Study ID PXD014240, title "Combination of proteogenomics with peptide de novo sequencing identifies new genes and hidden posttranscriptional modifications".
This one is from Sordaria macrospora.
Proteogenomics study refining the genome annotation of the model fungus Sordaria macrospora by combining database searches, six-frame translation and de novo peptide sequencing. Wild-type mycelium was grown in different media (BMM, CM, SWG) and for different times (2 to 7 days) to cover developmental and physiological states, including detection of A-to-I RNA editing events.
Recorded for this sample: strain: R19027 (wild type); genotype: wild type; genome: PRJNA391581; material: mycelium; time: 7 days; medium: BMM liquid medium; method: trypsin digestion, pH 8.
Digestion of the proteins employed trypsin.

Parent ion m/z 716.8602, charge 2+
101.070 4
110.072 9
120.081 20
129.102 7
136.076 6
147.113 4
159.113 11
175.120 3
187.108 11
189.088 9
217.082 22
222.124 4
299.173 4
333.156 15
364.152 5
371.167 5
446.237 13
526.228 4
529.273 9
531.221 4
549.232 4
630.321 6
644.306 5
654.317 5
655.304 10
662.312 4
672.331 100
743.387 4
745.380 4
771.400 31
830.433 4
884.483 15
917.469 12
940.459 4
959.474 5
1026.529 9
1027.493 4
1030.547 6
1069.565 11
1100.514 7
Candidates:
- SEFGQLVPENGQK: 0.99
Mods: none; Mass error: +4.5 ppm; Share of listed intensity explained: 71%; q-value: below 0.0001; From protein: Beta-xylanase (SMACR_07668, A0A8S8ZVI3); Location: 55-67; Species: Sordaria macrospora; Neutral mass: 1431.706 Da; Residues the ladder does not order: S1-E2, G4-Q5, P8-E9, N10-Q12
Fragment assignments:
101.070 4 immonium Q
110.072 9 n/a
120.081 20 immonium F
129.102 7 y_1-H2O+
136.076 6 n/a
147.113 4 y_1+
159.113 11 n/a
175.120 3 n/a
187.108 11 n/a
189.088 9 a_2+
217.082 22 b_2+
222.124 4 n/a
299.173 4 internal-GQL
333.156 15 internal-FGQ
364.152 5 b_3+
371.167 5 n/a
446.237 13 y_4+
526.228 4 internal-PENGQ
529.273 9 n/a
531.221 4 b_5-H2O+
549.232 4 b_5+
630.321 6 n/a
644.306 5 b_6-H2O+
654.317 5 y_6-H2O+
655.304 10 y_6-NH3+
662.312 4 b_6+
672.331 100 y_6+
743.387 4 n/a
745.380 4 n/a
771.400 31 y_7+
830.433 4 n/a
884.483 15 y_8+
917.469 12 n/a
940.459 4 n/a
959.474 5 n/a
1026.529 9 n/a
1027.493 4 n/a
1030.547 6 n/a
1069.565 11 y_10+
1100.514 7 n/a